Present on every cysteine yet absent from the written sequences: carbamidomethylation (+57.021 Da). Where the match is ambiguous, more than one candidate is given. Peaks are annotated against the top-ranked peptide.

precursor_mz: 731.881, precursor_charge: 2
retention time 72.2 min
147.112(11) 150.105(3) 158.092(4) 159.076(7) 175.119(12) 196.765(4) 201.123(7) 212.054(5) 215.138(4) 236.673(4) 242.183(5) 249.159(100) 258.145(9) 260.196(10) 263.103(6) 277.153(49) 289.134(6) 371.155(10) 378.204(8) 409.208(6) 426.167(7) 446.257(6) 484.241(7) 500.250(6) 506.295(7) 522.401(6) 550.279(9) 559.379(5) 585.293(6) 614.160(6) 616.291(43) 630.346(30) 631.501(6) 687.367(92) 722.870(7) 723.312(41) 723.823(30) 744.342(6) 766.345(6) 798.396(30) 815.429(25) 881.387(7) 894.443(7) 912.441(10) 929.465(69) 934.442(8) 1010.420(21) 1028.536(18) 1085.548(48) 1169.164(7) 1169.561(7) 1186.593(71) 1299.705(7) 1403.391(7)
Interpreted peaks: 147.112 y1, 260.196 y2, 446.257 y4, 630.346 y6, 687.367 y7, 815.429 y8, 929.465 y9, 1028.536 y10, 1085.548 y11, 1186.593 y12, 1299.705 y13, 277.153 b2, 378.204 b3, 798.396 y8-NH3, 1169.561 y12-NH3, 585.293 y12-NH3^2+, 912.441 b9-H2O, 249.159 a2, 722.870 precursor-H2O^2+, 159.076 TG internal, 215.138 LT internal, 258.145 TGV internal, 371.155 PSGE internal, 484.241 PSGEL internal
Top candidate: YLTGVNQGPSGELK - confident
Calculated mass: 1461.7464 Da
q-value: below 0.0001

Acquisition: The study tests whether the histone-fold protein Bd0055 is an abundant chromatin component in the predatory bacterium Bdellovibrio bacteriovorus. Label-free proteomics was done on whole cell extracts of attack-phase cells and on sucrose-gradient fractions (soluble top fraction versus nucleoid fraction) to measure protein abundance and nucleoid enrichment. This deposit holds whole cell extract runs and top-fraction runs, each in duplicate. Peptides were produced with trypsin as the protease. The spectra were recorded with HCD fragmentation.